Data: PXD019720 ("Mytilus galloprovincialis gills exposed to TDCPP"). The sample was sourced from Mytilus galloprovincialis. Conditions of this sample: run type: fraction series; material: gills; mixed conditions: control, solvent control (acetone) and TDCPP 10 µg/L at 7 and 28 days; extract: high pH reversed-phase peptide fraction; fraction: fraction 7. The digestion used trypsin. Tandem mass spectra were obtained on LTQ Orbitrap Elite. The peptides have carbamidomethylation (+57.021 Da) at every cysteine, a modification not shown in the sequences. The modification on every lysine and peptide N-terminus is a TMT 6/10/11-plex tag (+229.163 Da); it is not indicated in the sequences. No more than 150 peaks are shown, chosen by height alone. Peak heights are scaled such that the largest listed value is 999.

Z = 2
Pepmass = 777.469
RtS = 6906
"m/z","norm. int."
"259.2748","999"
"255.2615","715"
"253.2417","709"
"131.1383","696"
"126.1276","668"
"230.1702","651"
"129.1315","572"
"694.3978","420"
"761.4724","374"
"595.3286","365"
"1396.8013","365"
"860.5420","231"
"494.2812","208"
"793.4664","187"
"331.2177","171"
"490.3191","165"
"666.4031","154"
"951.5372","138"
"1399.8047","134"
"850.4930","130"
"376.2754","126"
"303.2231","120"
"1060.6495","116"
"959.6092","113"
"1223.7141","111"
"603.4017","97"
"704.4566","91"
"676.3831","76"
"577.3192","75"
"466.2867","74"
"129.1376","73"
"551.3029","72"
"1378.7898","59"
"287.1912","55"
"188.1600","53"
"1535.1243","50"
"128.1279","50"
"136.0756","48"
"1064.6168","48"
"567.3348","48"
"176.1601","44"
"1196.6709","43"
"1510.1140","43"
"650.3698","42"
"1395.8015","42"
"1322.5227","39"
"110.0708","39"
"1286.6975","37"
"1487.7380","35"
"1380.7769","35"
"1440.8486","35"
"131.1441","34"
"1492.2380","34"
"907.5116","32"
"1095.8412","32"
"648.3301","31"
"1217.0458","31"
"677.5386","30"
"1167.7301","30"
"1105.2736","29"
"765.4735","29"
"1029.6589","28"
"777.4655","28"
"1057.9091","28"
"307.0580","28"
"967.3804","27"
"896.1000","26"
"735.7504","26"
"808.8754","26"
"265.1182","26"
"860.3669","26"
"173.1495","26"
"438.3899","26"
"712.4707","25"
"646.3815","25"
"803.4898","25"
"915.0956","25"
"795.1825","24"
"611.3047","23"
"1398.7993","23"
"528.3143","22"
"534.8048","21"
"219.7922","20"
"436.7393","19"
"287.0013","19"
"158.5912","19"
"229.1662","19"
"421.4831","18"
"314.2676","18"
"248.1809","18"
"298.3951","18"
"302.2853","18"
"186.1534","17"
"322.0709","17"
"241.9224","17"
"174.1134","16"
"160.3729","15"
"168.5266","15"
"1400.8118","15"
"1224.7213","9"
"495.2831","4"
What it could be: {"TASVYVTINK": "highly likely"}
Modified residues: only the fixed ones | Formula: C65[13C]8H122N14[15N]2O20 | Calculated mass: 1552.9230 Da | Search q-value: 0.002 | Species: Mytilus galloprovincialis | Precursor neutral mass: 1552.923 Da
Matched peaks:
126.1276 tag reporter
128.1279 tag reporter
129.1315 tag reporter
129.1376 tag reporter
131.1383 tag reporter
131.1441 tag reporter
136.0756 immonium Y
230.1702 tag ion
303.2231 a1
331.2177 b1
376.2754 y1
490.3191 y2
603.4017 y3
704.4566 y4
777.4655 prec 2+
850.4930 b6
951.5372 b7
1064.6168 b8
1223.7141 y9
1224.7213 y9 iso1